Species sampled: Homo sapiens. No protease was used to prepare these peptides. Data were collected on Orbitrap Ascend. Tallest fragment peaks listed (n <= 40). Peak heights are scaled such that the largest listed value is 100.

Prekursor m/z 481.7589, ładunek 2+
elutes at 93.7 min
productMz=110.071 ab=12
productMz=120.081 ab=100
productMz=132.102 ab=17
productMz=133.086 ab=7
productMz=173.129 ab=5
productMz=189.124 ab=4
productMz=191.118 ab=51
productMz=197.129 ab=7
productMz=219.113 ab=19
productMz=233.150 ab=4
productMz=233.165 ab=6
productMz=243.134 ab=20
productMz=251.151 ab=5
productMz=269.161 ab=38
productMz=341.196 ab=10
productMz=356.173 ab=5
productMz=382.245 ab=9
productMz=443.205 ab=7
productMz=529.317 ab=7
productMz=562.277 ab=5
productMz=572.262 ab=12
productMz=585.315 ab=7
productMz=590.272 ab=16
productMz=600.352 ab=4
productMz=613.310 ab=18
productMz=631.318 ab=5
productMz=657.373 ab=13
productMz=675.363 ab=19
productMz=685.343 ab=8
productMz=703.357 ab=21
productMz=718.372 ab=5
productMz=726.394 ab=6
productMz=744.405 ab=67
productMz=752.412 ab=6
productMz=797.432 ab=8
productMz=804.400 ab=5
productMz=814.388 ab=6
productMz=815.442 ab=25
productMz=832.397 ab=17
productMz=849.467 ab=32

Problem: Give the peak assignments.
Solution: 132.102 is y1 | 269.161 is y2 | 382.245 is y3 | 529.317 is y4 | 600.352 is y5 | 657.373 is y6 | 744.405 is y7 | 815.442 is y8 | 219.113 is b2 | 251.151 is y2-H2O | 726.394 is y7-H2O | 797.432 is y8-H2O | 191.118 is a2 | 110.071 is Imm-H | 120.081 is Imm-F

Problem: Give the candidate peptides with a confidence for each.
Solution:
#1 FASGAFLHI, secure, 99%

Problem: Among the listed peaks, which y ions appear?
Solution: y1, y2, y3, y4, y5, y6, y7 and y8.

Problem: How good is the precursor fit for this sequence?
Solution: The m/z should be 481.7584 in theory, so the error is +1.1 ppm.

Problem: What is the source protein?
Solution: Programmed cell death 6-interacting protein (PDCD6IP, Q8WUM4), residues 155 to 163.

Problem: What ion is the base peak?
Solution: The peak at m/z 120.081 is Imm-F: the immonium ion of phenylalanine.